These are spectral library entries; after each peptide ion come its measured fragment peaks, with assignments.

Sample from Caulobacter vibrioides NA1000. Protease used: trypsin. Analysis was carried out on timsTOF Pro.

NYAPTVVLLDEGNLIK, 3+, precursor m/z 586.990
m/z 227.175 I 63; m/z 278.114 I 34 [b(2)]; m/z 305.191 I 27; m/z 342.204 I 23 [internal-LLD]; m/z 346.146 I 53; m/z 349.152 I 38 [b(3)]; m/z 383.154 I 32; m/z 387.163 I 36;
m/z 397.246 I 68 [internal-PTVV]; m/z 406.203 I 29; m/z 412.187 I 43; m/z 416.141 I 11 [internal-DEGN]; m/z 433.280 I 59; m/z 448.224 I 21; m/z 463.233 I 13; m/z 476.272 I 51;
m/z 482.263 I 26; m/z 488.333 I 19; m/z 514.263 I 37; m/z 530.226 I 33 [b(5)-NH3]; m/z 544.336 I 35; m/z 544.350 I 24 [y(5)]; m/z 545.267 I 13; m/z 570.320 I 24;
m/z 579.303 I 34; m/z 602.235 I 22; m/z 603.319 I 44; m/z 630.294 I 29; m/z 640.364 I 11; m/z 640.865 I 30; m/z 646.325 I 58 [b(6)]; m/z 665.333 I 27;
m/z 673.305 I 10; m/z 673.386 I 91 [y(6)]; m/z 710.339 I 23; m/z 727.403 I 25; m/z 728.364 I 23 [b(7)-NH3]; m/z 728.386 I 21; m/z 733.433 I 46; m/z 741.937 I 37;
m/z 745.388 I 100 [b(7)]; m/z 747.391 I 49; m/z 763.385 I 34; m/z 771.392 I 41 [y(7)-NH3]; m/z 787.222 I 11; m/z 788.416 I 65 [y(7)]; m/z 788.436 I 62; m/z 790.427 I 35;
m/z 806.394 I 25; m/z 842.458 I 27; m/z 856.405 I 19; m/z 859.471 I 45; m/z 884.493 I 31; m/z 901.489 I 83; m/z 903.532 I 20; m/z 942.432 I 36;
m/z 949.465 I 25; m/z 955.550 I 22; m/z 969.577 I 43; m/z 974.576 I 57; m/z 986.594 I 19; m/z 1014.585 I 12 [y(9)]; m/z 1074.548 I 16; m/z 1114.642 I 33
ID confidence: confident

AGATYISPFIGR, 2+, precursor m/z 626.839
m/z 232.139 I 2 [y(2)]; m/z 237.122 I 4 [internal-TY-CO]; m/z 247.107 I 2 [internal-TY-H2O]; m/z 249.157 I 1; m/z 255.144 I 2; m/z 256.125 I 1; m/z 265.117 I 4 [internal-TY]; m/z 273.154 I 2 [a(4)];
m/z 283.138 I 7 [b(4)-H2O]; m/z 291.127 I 2; m/z 301.150 I 6 [b(4)]; m/z 318.144 I 5 [internal-ATY-H2O]; m/z 330.146 I 1; m/z 332.159 I 1 [internal-SPF]; m/z 336.156 I 1 [internal-ATY]; m/z 345.225 I 1 [y(3)];
m/z 347.171 I 3; m/z 351.204 I 1; m/z 362.163 I 1; m/z 364.182 I 2; m/z 369.212 I 2; m/z 375.166 I 5; m/z 392.193 I 1; m/z 393.176 I 3 [internal-GATY];
m/z 401.182 I 6; m/z 403.222 I 1; m/z 414.234 I 1; m/z 418.208 I 8; m/z 419.191 I 5; m/z 431.230 I 2; m/z 436.218 I 7 [a(5)]; m/z 446.204 I 15 [b(5)-H2O];
m/z 464.214 I 11 [b(5)]; m/z 488.249 I 2; m/z 492.291 I 2 [y(4)]; m/z 506.260 I 2; m/z 514.267 I 2; m/z 515.222 I 1; m/z 531.292 I 1; m/z 532.283 I 1;
m/z 533.233 I 2; m/z 549.305 I 4 [a(6)]; m/z 551.246 I 2; m/z 559.287 I 5 [b(6)-H2O]; m/z 572.320 I 3 [y(5)-NH3]; m/z 577.298 I 3 [b(6)]; m/z 589.346 I 49 [y(5)]; m/z 646.319 I 2 [b(7)-H2O];
m/z 646.366 I 2; m/z 658.369 I 2 [y(6)-H2O]; m/z 659.352 I 2 [y(6)-NH3]; m/z 664.330 I 2 [b(7)]; m/z 676.378 I 100 [y(6)]; m/z 676.398 I 2; m/z 789.462 I 71 [y(7)]; m/z 934.503 I 1;
m/z 952.525 I 33 [y(8)]; m/z 1035.562 I 3 [y(9)-H2O]; m/z 1053.575 I 9 [y(9)]; m/z 1106.600 I 4 [y(10)-H2O]; m/z 1124.609 I 2 [y(10)]; m/z 1163.621 I 2 [y(11)-H2O]; m/z 1216.659 I 1; m/z 1234.661 I 5
ID confidence: confident

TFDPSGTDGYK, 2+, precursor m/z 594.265
m/z 221.128 I 14 [a(2)]; m/z 249.121 I 5 [b(2)]; m/z 263.101 I 6 [internal-FD]; m/z 292.167 I 1 [y(2)-H2O]; m/z 310.175 I 1 [y(2)]; m/z 346.139 I 5 [b(3)-H2O]; m/z 357.137 I 1 [internal-DPSG]; m/z 364.151 I 18 [b(3)];
m/z 367.197 I 6 [y(3)]; m/z 458.183 I 5; m/z 458.192 I 3; m/z 466.197 I 1; m/z 482.222 I 2 [y(4)]; m/z 515.211 I 1 [internal-PSGTDG]; m/z 543.737 I 2 [y(10)(2+)]; m/z 555.205 I 1;
m/z 565.264 I 1 [y(5)-H2O]; m/z 573.215 I 2; m/z 583.271 I 3 [y(5)]; m/z 585.753 I 1 [parent-NH3(2+)]; m/z 622.279 I 1 [y(6)-H2O]; m/z 630.233 I 2; m/z 640.292 I 12 [y(6)]; m/z 650.278 I 3;
m/z 660.264 I 1; m/z 664.383 I 1; m/z 678.271 I 2; m/z 709.313 I 3 [y(7)-H2O]; m/z 727.325 I 17 [y(7)]; m/z 737.316 I 1; m/z 793.295 I 2; m/z 806.364 I 4 [y(8)-H2O];
m/z 824.379 I 100 [y(8)]; m/z 877.354 I 2; m/z 904.372 I 2; m/z 921.397 I 6 [y(9)-H2O]; m/z 939.405 I 53 [y(9)]; m/z 1086.477 I 1 [y(10)]
ID confidence: confident